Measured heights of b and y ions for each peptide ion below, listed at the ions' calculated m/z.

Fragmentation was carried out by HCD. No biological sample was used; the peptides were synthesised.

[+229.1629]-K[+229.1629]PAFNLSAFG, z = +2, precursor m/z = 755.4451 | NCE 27
1287.7825[3.0] (b8)
1216.7454[2.0] (b7)
1129.7134[3.0] (b6)
1016.6293[3.0] (b5)
923.4622[4.0] (y9)
902.5864[2.0] (b4)
717.9291[57.0] (b9^2)
644.3949[100.0] (b8^2)
608.8763[56.0] (b7^2)
587.4281[16.0] (b1)
565.3604[29.0] (b6^2)
508.8183[13.0] (b5^2)
381.1768[2.0] (y4)
294.1448[2.0] (y3)
223.1077[9.0] (y2)

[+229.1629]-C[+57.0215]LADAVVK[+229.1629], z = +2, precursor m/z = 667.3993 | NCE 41
958.5229[18.0] (b7)
944.5978[10.0] (y7)
859.4545[40.0] (b6)
831.5137[18.0] (y6)
760.3861[58.0] (b5)
689.3490[100.0] (b4)
645.4497[43.0] (y4)
574.4125[17.0] (y3)
574.3220[17.0] (b3)
503.2849[29.0] (b2)
475.3441[38.0] (y2)
390.2009[69.0] (b1)
376.2757[71.0] (y1)

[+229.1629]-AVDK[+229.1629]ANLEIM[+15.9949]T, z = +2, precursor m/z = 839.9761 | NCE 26
1412.8513[10.0] (b9)
1378.7449[3.0] (y10)
1299.7672[16.0] (b8)
1279.6765[4.0] (y9)
1170.7247[7.0] (b7)
1164.6495[14.0] (y8)
1057.6406[5.0] (b6)
943.5977[4.0] (b5)
872.5605[3.0] (b4)
780.4470[84.0] (b10^2)
706.9293[100.0] (b9^2)
650.3873[75.0] (b8^2)
585.8660[14.0] (b7^2)
529.3240[8.0] (b6^2)
515.3027[23.0] (b3)
472.3025[1.0] (b5^2)
400.2757[4.0] (b2)
380.1850[6.0] (y3)
301.2073[3.0] (b1)
267.1009[9.0] (y2)

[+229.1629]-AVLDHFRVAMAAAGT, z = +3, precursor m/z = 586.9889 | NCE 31
820.4506[20.0] (b14^2)
791.9399[53.0] (b13^2)
765.4457[1.0] (b5)
756.4213[100.0] (b12^2)
720.9028[59.0] (b11^2)
685.3842[17.0] (b10^2)
628.3867[15.0] (b4)
619.8640[7.0] (b9^2)
584.3455[3.0] (b8^2)
513.3598[2.0] (b3)
400.2757[3.0] (b2)
383.2265[2.0] (b5^2)
301.2073[2.0] (b1)
248.1241[1.0] (y3)
177.0870[16.0] (y2)
120.0655[17.0] (y1)

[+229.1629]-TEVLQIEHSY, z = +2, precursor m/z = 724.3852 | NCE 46
1042.5981[2.0] (b7)
913.5556[3.0] (b6)
800.4716[44.0] (b5)
672.4130[64.0] (b4)
559.3289[100.0] (b3)
460.2605[86.0] (b2)
406.1721[3.0] (y3)
331.2179[12.0] (b1)
269.1132[2.0] (y2)
182.0812[3.0] (y1)

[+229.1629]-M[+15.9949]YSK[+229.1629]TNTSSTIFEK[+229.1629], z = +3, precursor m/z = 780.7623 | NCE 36
1965.0039[4.0] (b13)
1964.0741[6.0] (y13)
1387.7291[2.0] (b8)
1356.7208[11.0] (y10)
1255.6731[19.0] (y9)
1141.6302[17.0] (y8)
1040.5825[33.0] (y7)
982.5406[35.0] (y13^2)
953.5505[32.0] (y6)
918.4843[5.0] (b12^2)
901.0090[16.0] (y12^2)
866.5185[30.0] (y5)
857.4930[18.0] (y11^2)
844.9501[10.0] (b11^2)
788.4081[19.0] (b10^2)
765.4708[40.0] (y4)
737.8842[11.0] (b9^2)
694.3682[11.0] (b8^2)
652.3867[100.0] (y3)
650.8522[10.0] (b7^2)
627.3010[2.0] (b3)
600.3284[11.0] (b6^2)
543.3069[5.0] (b5^2)
540.2689[3.0] (b2)
505.3183[46.0] (y2)
492.7831[4.0] (b4^2)
477.2789[2.0] (y6^2)
377.2056[14.0] (b1)
376.2757[80.0] (y1)
326.6970[1.0] (y3^2)

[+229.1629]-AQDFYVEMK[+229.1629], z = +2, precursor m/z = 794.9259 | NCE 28
1288.6445[8.0] (y8)
1213.5760[6.0] (b8)
1160.5859[8.0] (y7)
1082.5356[17.0] (b7)
1045.5590[38.0] (y6)
953.4930[14.0] (b6)
898.4905[16.0] (y5)
854.4246[21.0] (b5)
735.4272[21.0] (y4)
691.3613[19.0] (b4)
636.3588[30.0] (y3)
544.2928[100.0] (b3)
507.3162[42.0] (y2)
429.2659[20.0] (b2)
376.2757[38.0] (y1)
301.2073[32.0] (b1)

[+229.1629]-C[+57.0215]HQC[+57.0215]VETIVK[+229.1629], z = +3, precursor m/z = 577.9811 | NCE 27
1077.6176[3.0] (y7)
1043.4600[4.0] (b6)
917.5869[9.0] (y6)
818.5185[38.0] (y5)
689.4759[41.0] (y4)
678.8337[8.0] (b9^2)
655.3184[7.0] (b3)
629.2995[16.0] (b8^2)
588.4282[35.0] (y3)
572.7575[70.0] (b7^2)
527.2598[20.0] (b2)
522.2336[79.0] (b6^2)
475.3441[100.0] (y2)
457.7123[49.0] (b5^2)
408.1781[54.0] (b4^2)
376.2757[49.0] (y1)
328.1628[14.0] (b3^2)

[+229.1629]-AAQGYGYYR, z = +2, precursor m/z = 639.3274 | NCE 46
977.4476[8.0] (y8)
940.4726[2.0] (b7)
906.4105[4.0] (y7)
777.4092[53.0] (b6)
720.3878[35.0] (b5)
558.2671[6.0] (y4)
557.3245[98.0] (b4)
501.2456[4.0] (y3)
500.3030[52.0] (b3)
372.2444[42.0] (b2)
338.1823[15.0] (y2)
301.2073[64.0] (b1)
175.1190[100.0] (y1)

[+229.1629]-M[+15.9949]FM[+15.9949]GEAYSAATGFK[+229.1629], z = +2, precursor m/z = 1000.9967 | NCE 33
1330.6841[22.0] (y11)
1273.6626[5.0] (y10)
1249.5431[3.0] (b9)
1144.6200[29.0] (y9)
1091.4739[3.0] (b7)
1073.5829[29.0] (y8)
910.5195[55.0] (y7)
857.3735[10.0] (b5)
823.4875[35.0] (y6)
752.4504[46.0] (y5)
681.4133[64.0] (y4)
671.3094[5.0] (b3)
580.3656[77.0] (y3)
524.2740[18.0] (b2)
523.3442[28.0] (y2)
377.2056[43.0] (b1)
376.2757[100.0] (y1)

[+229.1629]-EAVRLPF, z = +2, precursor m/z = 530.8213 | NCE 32
702.4297[36.0] (y6)
685.4194[6.0] (b4)
631.3926[4.0] (y5)
529.3184[21.0] (b3)
448.2818[11.0] (b6^2)
430.2499[17.0] (b2)
399.7554[24.0] (b5^2)
376.2231[9.0] (y3)
359.2128[18.0] (b1)
343.2133[100.0] (b4^2)
263.1390[87.0] (y2)

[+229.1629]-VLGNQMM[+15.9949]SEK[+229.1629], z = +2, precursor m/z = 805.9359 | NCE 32
1282.6333[14.3] (y9)
1235.5962[7.1] (b9)
1169.5492[14.3] (y8)
1106.5536[28.6] (b8)
872.4861[21.4] (b6)
741.4457[28.6] (b5)
739.3857[14.3] (y4)
613.3871[21.4] (b4)
592.3503[28.6] (y3)
505.3183[21.4] (y2)
499.3441[21.4] (b3)
442.3227[64.3] (b2)
376.2757[71.4] (y1)
329.2386[100.0] (b1)

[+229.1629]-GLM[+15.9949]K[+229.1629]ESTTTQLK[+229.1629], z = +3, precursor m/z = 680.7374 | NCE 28
1007.5934[19.0] (y7)
920.5614[18.0] (y6)
832.9683[54.0] (b11^2)
820.9683[12.0] (y10^2)
819.5137[36.0] (y5)
776.4263[63.0] (b10^2)
747.4506[22.0] (y9^2)
718.4661[49.0] (y4)
712.3970[63.0] (b9^2)
661.8732[79.0] (b8^2)
617.4184[40.0] (y3)
611.3493[73.0] (b7^2)
560.8254[46.0] (b6^2)
517.3094[71.0] (b5^2)
489.3598[64.0] (y2)
452.7881[22.0] (b4^2)
400.2757[17.0] (b2)
376.2757[100.0] (y1)
359.7367[6.0] (y4^2)
287.1917[15.0] (b1)